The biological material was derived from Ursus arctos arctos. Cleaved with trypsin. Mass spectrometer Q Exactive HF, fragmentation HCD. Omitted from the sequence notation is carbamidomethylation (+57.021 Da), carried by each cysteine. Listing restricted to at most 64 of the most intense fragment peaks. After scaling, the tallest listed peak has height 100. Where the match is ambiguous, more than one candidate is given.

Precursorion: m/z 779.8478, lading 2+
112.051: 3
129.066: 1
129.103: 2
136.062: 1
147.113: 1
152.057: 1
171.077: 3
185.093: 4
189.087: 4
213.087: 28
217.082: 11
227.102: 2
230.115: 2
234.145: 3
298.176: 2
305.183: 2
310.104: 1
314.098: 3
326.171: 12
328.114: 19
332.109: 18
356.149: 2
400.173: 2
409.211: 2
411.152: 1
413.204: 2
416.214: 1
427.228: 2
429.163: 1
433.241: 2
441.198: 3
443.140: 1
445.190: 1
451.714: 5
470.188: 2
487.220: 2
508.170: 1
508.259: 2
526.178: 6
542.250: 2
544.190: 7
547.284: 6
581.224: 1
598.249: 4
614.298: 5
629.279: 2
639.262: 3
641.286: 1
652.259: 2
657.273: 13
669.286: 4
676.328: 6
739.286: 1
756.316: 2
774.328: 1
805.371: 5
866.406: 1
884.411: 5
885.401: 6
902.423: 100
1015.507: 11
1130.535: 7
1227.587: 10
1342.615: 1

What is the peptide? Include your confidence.
TDDPDLPEENQASK [99%]

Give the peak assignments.
129.103,y1-H2O
147.113,y1
185.093,DP-CO internal
189.087,a2
213.087,DP internal
217.082,b2
227.102,PE internal
234.145,y2
305.183,y3
314.098,b3-H2O
326.171,PDL internal
328.114,DDP internal
332.109,b3
356.149,PEE internal
411.152,b4-H2O
416.214,y4-NH3
429.163,b4
433.241,y4
441.198,DPDL internal
443.140,DDPD internal
451.714,y8++
470.188,PEEN internal
508.259,y9++
526.178,b5-H2O
544.190,b5
547.284,y5
598.249,PEENQ internal
614.298,y11++
629.279,a6
639.262,b6-H2O
657.273,b6
669.286,PEENQA internal
676.328,y6
805.371,y7
884.411,y8-H2O
885.401,y8-NH3
902.423,y8
1015.507,y9
1130.535,y10
1227.587,y11
1342.615,y12

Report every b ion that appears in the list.
b2, b3, b4, b5 and b6.